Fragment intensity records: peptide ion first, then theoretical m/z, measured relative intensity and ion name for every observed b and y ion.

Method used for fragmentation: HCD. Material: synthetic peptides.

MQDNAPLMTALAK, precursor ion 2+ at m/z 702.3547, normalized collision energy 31
147.113	281	y1
218.150	258	y2
260.106	654	b2
331.234	134	y3
375.133	318	b3
402.271	178	y4
422.752	71	y8^2
458.270	41	y9^2
489.176	45	b4
503.319	244	y5
515.292	8	y10^2
560.213	249	b5
572.805	24	y11^2
634.359	153	y6
657.266	4	b6
747.443	94	y7
770.350	11	b7
844.496	999	y8
901.391	39	b8
915.533	195	y9
1029.576	178	y10
1073.475	11	b10
1144.603	345	y11
1186.559	4	b11
1257.597	22	b12
1272.662	46	y12

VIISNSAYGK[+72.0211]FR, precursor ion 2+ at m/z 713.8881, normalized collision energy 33
175.119	149	y1
213.160	599	b2
322.187	62	y2
326.244	48	b3
522.303	19	y3
579.325	274	y4
742.388	338	y5
813.425	246	y6
848.451	25	b8
900.457	306	y7
1014.500	351	y8
1101.532	999	y9
1214.616	684	y10
1327.700	22	y11

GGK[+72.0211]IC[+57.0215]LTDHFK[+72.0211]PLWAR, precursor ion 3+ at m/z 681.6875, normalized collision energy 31
115.050	58	b2
175.119	122	y1
273.163	23	y4^2
315.166	999	b3
321.690	24	y5^2
421.748	19	y6^2
428.250	50	b4
432.235	46	y3
495.282	5	y7^2
527.753	46	b9^2
545.319	13	y4
563.811	117	y8^2
588.281	5	b5
621.325	62	y9^2
642.372	399	y5
671.849	203	y10^2
701.345	78	b11^2
701.365	17	b6
728.391	143	y11^2
808.406	12	y12^2
842.488	160	y6
917.440	3	b8
989.557	121	y7
993.517	6	y15^2
1054.499	39	b9
1126.616	78	y8
1201.567	3	b10
1241.643	52	y9
1342.690	27	y10
1455.774	20	y11

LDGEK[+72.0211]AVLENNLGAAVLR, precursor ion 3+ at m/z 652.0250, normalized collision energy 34
175.119	245	y1
229.118	50	b2
286.140	32	b3
288.203	62	y2
387.271	93	y3
415.182	30	b4
458.309	177	y4
529.346	117	y5
586.367	999	y6
615.298	55	b5
686.336	72	b6
699.451	170	y7
785.404	168	b7
813.494	96	y8
898.488	65	b8
927.537	75	y9
1027.531	44	b9
1056.580	50	y10
1169.664	28	y11

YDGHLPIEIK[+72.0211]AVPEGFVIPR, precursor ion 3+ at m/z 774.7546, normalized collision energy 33
175.119	23	y1
272.172	62	y2
279.098	3	b2
385.256	30	y3
398.703	2	b7^2
457.758	133	y8^2
463.224	12	b8^2
473.178	36	b4
484.324	32	y4
507.293	11	y9^2
519.766	2	b9^2
586.262	201	b5
619.824	29	b10^2
631.393	22	y5
655.343	17	b11^2
683.315	14	b6
688.414	191	y6
796.399	42	b7
817.457	92	y7
914.509	999	y8
925.441	129	b8
1013.578	89	y9
1038.526	140	b9
1084.615	119	y10
1238.642	42	b10
1284.731	22	y11
1309.679	88	b11
1397.815	2	y12
1408.747	38	b12

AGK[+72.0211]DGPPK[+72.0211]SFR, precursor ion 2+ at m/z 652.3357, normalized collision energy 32
129.066	281	b2
175.119	460	y1
322.187	188	y2
329.182	683	b3
353.698	46	y5^2
402.224	383	y6^2
409.219	296	y3
430.735	25	y7^2
444.209	147	b4
488.248	20	y8^2
501.230	44	b5
598.283	57	b6
609.336	366	y4
616.817	17	y10^2
695.336	62	b7
706.388	354	y5
803.441	544	y6
860.462	999	y7
975.489	652	y8

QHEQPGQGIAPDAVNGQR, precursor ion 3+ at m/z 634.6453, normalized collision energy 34
175.119	196	y1
198.087	8	b3^2
266.125	32	b2
303.178	43	y2
310.643	11	b5^2
339.154	41	b6^2
360.199	49	y3
395.167	93	b3
403.183	74	b7^2
428.717	324	y8^2
431.694	179	b8^2
464.236	38	y9^2
474.242	205	y4
488.236	26	b9^2
523.226	167	b4
523.754	22	b10^2
573.310	119	y5
644.347	405	y6
677.300	53	b6
759.374	273	y7
805.359	74	b7
856.427	999	y8
862.380	364	b8
927.464	395	y9
975.464	57	b9
1040.548	23	y10
1046.501	58	b10
1097.570	74	y11

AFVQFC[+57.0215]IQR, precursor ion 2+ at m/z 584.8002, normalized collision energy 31
175.119	728	y1
219.113	999	b2
288.650	53	y4^2
303.178	144	y2
318.181	150	b3
362.184	11	y5^2
416.262	248	y3
446.240	48	b4
576.292	654	y4
593.308	93	b5
723.361	861	y5
851.419	947	y6
866.423	25	b7
950.488	521	y7

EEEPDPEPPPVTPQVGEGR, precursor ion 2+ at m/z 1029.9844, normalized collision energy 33
175.119	87	y1
232.140	63	y2
259.092	83	b2
388.135	53	b3
418.204	76	y4
485.188	23	b4
517.273	17	y5
520.280	53	y10^2
568.807	442	y11^2
617.333	472	y12^2
645.331	12	y6
742.384	346	y7
826.310	33	b7
843.432	123	y8
942.500	28	y9
1039.553	283	y10
1136.606	294	y11
1233.659	999	y12
1362.701	19	y13
1459.754	168	y14
1574.781	18	y15

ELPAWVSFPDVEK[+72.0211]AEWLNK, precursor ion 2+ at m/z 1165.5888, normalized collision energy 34
147.113	119	y1
243.134	259	b2
261.156	429	y2
340.187	108	b3
374.240	182	y3
411.224	232	b4
560.319	494	y4
597.303	251	b5
689.362	362	y5
760.399	337	y6
960.515	332	y7
1089.557	164	y8
1188.626	130	y9
1400.706	999	y11
1547.774	133	y12
1634.806	469	y13
1733.875	163	y14

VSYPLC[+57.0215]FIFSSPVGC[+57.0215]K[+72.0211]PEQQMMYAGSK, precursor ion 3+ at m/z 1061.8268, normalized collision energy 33
147.113	111	y1
181.605	188	y4^2
234.145	82	y2
291.166	244	y3
350.171	31	b3
362.203	325	y4
525.267	248	y5
635.284	146	y11^2
656.307	191	y6
735.342	72	y12^2
787.348	156	y7
915.406	146	y8
1043.465	136	y9
1172.507	86	y10
1269.560	999	y11
1469.676	102	y12

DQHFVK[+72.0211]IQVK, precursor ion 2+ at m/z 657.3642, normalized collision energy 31
147.113	490	y1
244.093	150	b2
246.181	404	y2
314.148	3	b5^2
374.240	288	y3
381.152	840	b3
414.206	207	b6^2
467.292	10	y7^2
470.748	76	b7^2
487.324	251	y4
528.220	306	b4
535.821	999	y8^2
584.311	83	b9^2
599.851	28	y9^2
627.289	295	b5
687.440	345	y5
786.508	600	y6
827.405	436	b6
933.577	665	y7
940.489	213	b7
1068.547	122	b8
1070.636	240	y8
1167.616	36	b9